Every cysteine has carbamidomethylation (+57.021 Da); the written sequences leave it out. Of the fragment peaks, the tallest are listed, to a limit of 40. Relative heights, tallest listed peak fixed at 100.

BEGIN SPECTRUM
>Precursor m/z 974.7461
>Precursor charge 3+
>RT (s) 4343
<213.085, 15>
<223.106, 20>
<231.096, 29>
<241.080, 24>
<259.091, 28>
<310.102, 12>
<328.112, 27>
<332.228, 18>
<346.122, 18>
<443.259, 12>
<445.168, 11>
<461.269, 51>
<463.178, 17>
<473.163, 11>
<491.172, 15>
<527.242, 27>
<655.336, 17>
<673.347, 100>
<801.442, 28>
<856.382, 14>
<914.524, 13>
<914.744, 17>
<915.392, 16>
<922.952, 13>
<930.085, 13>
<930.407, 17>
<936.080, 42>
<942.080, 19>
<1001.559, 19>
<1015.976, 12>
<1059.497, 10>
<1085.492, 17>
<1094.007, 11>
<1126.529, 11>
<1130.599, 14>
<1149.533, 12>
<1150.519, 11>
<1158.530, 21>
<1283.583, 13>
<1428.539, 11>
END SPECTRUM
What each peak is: y3+ +GKK = 332.228, y4+ +E = 461.269, y6+ +PD = 673.347, y7+ +K = 801.442, y8+ +L = 914.524, y9+ +S = 1001.559, y10+ +E = 1130.599, y16++ = 922.952, y18++ +GE = 1015.976, y19++ +S = 1059.497, b2+ +EE = 259.091, b3+ +S = 346.122, y4-H2O+ = 443.259, y6-H2O+ = 655.336, y20-H3PO4++ = 1094.007, y21-H3PO4++ = 1158.530, y23-H3PO4++ = 1283.583, b2-H2O+ = 241.080, b3-H2O+ = 328.112, b4-H2O+ = 491.172, a2+ = 231.096, parent-H3PO4+++ = 942.080, int PD = 213.085, int PDEGK = 527.242
Top hit: EESYES[Phospho]SGEHESLTM[Oxidation]ESLKPDEGKK
Confidence in the match: 90%
Other candidates: EESYESS[Phospho]GEHESLTM[Oxidation]ESLKPDEGKK (5%)
The fragments leave the site open.
Mods: phosphorylation on S6 and oxidation on M15
Monoisotopic mass: 2921.2162 Da
Precursor error: +0.1 ppm
Explained intensity: 69%
Cleavages seen: 12 of 24
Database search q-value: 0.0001
Source protein: Microtubule-associated protein 2 (Map2, P15146)
Position in protein: 1135-1159
Taxon: Rattus norvegicus
Observed mass: 2921.216 Da
Residues whose order the peaks leave open: Y4-S6, G8-E9, H10-M15, P20-D21, G23-K25

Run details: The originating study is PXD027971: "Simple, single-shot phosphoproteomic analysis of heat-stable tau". The study's record names Macaca mulatta and Rattus norvegicus. The digest was prepared with trypsin. For these measurements the instrument was Q Exactive.